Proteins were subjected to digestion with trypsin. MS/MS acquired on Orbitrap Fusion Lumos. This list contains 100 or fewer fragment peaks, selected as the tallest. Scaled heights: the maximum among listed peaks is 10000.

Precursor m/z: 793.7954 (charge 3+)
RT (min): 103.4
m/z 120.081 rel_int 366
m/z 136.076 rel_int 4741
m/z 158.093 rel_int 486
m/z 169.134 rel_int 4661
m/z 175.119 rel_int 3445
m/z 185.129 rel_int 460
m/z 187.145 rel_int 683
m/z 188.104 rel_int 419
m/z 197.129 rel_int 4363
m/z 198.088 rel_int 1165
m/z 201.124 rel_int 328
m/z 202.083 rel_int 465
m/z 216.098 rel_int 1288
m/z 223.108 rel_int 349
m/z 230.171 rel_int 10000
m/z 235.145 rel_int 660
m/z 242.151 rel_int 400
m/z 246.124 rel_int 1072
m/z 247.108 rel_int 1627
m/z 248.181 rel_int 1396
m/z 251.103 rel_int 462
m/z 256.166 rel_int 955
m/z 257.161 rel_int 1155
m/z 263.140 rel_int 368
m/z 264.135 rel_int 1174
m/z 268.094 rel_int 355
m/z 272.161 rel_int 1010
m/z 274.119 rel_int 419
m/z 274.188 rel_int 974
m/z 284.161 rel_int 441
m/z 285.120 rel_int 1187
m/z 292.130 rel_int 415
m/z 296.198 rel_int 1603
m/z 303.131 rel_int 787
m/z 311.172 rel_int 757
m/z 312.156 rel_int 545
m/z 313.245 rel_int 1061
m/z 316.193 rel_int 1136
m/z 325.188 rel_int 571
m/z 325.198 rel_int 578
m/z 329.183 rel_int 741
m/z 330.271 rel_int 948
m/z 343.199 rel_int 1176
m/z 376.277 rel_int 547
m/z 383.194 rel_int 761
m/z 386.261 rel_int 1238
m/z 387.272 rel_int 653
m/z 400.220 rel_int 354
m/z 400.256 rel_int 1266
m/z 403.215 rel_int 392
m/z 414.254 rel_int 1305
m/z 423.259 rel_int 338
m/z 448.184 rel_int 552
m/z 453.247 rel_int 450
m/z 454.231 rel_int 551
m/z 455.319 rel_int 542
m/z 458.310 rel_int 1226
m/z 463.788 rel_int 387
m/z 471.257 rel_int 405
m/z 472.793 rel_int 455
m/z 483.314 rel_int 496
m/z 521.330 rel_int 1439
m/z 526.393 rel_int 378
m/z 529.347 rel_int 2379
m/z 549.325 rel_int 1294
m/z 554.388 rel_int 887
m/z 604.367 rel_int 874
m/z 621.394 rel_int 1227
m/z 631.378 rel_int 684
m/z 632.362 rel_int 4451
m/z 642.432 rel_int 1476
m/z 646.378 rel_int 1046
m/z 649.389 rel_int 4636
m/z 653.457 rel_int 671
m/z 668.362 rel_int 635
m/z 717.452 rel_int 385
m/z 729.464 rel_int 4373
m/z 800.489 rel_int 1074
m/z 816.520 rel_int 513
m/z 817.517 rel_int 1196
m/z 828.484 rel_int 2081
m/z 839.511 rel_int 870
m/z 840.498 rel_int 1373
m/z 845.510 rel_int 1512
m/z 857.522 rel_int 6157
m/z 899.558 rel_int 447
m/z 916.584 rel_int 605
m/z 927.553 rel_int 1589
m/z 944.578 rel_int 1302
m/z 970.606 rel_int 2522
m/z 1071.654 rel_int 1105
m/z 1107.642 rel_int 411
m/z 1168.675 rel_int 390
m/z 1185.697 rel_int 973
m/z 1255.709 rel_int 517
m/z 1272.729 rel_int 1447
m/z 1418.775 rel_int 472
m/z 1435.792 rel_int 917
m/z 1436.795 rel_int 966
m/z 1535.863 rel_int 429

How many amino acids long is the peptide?
Length: 19 residues.

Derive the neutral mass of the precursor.
2378.364 Da, obtained as 3 × (m/z − 1.00728).

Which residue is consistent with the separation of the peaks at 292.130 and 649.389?
The gap amounts to 357.259; the matching residue is lysine (K) with a TMT 6/10/11-plex tag at residue mass 357.258.

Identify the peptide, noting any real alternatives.
QYK[TMT6plex]PVVYSNTIQSLAAIVR
Match confidence: 99%

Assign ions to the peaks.
m/z 136.076: Imm-Y
m/z 158.093: y1-17
m/z 169.134: internal PV-28
m/z 175.119: y1
m/z 185.129: internal LA
m/z 188.104: internal NT-28
m/z 197.129: internal PV
m/z 198.088: internal NT-18
m/z 201.124: internal SL
m/z 202.083: internal SN
m/z 216.098: internal NT
m/z 223.108: internal YS-28
m/z 230.171: intact tag
m/z 235.145: internal VY-28
m/z 242.151: internal IQ
m/z 251.103: internal YS
m/z 256.166: internal LAA
m/z 257.161: y2-17
m/z 263.140: internal VY
m/z 264.135: a2
m/z 272.161: internal SLA
m/z 274.119: b2-18
m/z 274.188: y2
m/z 285.120: internal SNT-18
m/z 292.130: b2
m/z 296.198: internal PVV
m/z 303.131: internal SNT
m/z 311.172: internal NTI-18
m/z 316.193: b3-18^2
m/z 325.188: internal TIQ-18
m/z 325.198: b3^2
m/z 329.183: internal NTI
m/z 343.199: internal TIQ
m/z 387.272: y3
m/z 400.220: internal QSLA
m/z 414.254: b5-18^2
m/z 423.259: b5^2
m/z 455.319: internal K[TMT6plex]P
m/z 458.310: y4
m/z 463.788: b6-18^2
m/z 472.793: b6^2
m/z 521.330: internal YK[TMT6plex]
m/z 529.347: y5
m/z 554.388: internal K[TMT6plex]PV
m/z 621.394: a3
m/z 631.378: b3-18
m/z 632.362: b3-17
m/z 642.432: y6
m/z 649.389: b3
m/z 653.457: internal K[TMT6plex]PVV
m/z 717.452: internal YK[TMT6plex]PV
m/z 729.464: y7
m/z 817.517: a5
m/z 828.484: b5-17
m/z 839.511: y8-18
m/z 840.498: y8-17
m/z 845.510: b5
m/z 857.522: y8
m/z 916.584: a6
m/z 927.553: b6-17
m/z 944.578: b6
m/z 970.606: y9
m/z 1071.654: y10
m/z 1107.642: b7
m/z 1168.675: y11-17
m/z 1185.697: y11
m/z 1255.709: y12-17
m/z 1272.729: y12
m/z 1418.775: y13-17
m/z 1435.792: y13
m/z 1436.795: y13 iso1